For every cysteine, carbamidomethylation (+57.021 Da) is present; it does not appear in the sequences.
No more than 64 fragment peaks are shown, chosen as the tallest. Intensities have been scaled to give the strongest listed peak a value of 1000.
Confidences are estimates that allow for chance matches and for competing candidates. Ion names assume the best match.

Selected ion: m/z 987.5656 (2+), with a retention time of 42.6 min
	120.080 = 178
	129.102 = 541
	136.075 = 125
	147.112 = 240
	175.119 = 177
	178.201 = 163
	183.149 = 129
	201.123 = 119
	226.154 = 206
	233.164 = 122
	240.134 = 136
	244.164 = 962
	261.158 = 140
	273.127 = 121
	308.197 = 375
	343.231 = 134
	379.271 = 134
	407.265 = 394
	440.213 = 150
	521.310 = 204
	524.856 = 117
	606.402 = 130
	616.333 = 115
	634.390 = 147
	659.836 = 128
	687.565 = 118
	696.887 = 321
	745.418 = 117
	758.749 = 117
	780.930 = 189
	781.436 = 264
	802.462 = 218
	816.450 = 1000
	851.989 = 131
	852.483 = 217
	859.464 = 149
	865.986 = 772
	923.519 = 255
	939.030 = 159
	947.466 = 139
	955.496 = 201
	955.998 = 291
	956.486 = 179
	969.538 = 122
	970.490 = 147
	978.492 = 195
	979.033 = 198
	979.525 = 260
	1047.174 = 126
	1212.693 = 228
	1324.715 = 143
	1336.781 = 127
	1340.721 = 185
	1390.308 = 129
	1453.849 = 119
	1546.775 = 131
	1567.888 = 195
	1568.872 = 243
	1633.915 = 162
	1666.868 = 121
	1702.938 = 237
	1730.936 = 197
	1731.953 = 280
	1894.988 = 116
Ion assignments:
* 147.112 = y_1 +K
* 244.164 = y_2 +P
* 343.231 = y_3 +V
* 1212.693 = y_11
* 1340.721 = y_12 +Q
* 1453.849 = y_13 +L
* 1567.888 = y_14 +N
* 939.030 = y_17++ +PIV
* 308.197 = b_3 +PPI
* 407.265 = b_4 +V
* 521.310 = b_5 +N
* 634.390 = b_6 +L
* 696.887 = b_12++
* 745.418 = b_13++ +P
* 780.930 = b_14++ +A
* 816.450 = b_15++ +A
* 1730.936 = b_16 +V
* 865.986 = b_16++
* 129.102 = y_1-H2O
* 226.154 = y_2-H2O
* 379.271 = a_4
* 240.134 = PAA internal
* 120.080 = imm F
* 781.436 = b_14++ isotope
* 1731.953 = b_16 isotope
Proposed peptides:
1. PPIVNLQAFQRQPAAVPK, 0.99
Chemical formula: C91H148N26O23
Theoretical neutral mass: 1973.1211 Da
Matched intensity: 55%
Bonds covered: 12 of 17
Measured neutral mass: 1973.117 Da
Residues whose order the peaks leave open: P2-I3, A8-Q12

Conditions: Sample details: run type: standard. MS/MS fragmentation: HCD. Material: synthetic peptides.